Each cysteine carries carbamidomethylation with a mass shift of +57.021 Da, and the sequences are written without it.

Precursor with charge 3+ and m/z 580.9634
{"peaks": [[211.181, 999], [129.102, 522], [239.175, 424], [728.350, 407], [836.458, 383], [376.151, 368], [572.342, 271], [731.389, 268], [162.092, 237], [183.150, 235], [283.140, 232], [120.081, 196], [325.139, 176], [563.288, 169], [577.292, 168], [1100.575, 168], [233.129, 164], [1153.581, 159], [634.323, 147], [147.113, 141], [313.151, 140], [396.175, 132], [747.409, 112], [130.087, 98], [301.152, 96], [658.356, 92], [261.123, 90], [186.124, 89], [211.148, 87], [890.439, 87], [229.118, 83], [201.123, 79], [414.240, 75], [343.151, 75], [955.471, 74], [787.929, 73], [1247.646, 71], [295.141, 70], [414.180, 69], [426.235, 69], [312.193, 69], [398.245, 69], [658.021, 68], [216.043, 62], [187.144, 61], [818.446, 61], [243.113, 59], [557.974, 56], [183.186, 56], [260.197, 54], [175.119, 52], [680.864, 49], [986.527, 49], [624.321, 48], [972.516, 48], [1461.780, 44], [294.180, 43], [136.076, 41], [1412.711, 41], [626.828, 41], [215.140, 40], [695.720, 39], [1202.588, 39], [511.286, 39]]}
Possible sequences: {"[+42.0106]-FADIVPTNLPHMTSR": "80%"}
Labelled peaks: 120.08 [F immonium]; 162.09 [a1]; 175.12 [y1]; 233.13 [a2]; 243.11 [b2-H2O]; 261.12 [b2]; 295.14 [int PTN-H2O]; 313.15 [int PTN]; 376.15 [b3]; 426.24 [int PTNL]; 577.29 [y10^2]; 624.32 [b11^2]; 626.83 [y11^2]; 728.35 [y6]; 955.47 [y8]; 1153.58 [y10]; 1247.65 [b11]

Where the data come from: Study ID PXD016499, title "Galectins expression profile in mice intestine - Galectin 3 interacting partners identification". Organism: Mus musculus. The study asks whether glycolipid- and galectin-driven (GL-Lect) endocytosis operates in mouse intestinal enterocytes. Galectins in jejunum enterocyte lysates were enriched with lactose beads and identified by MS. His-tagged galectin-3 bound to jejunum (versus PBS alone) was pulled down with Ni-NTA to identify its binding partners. Recorded for this sample: strain: C57BL/6; material: jejunum enterocytes. Digestion of the proteins employed trypsin. Spectra were acquired by HCD fragmentation.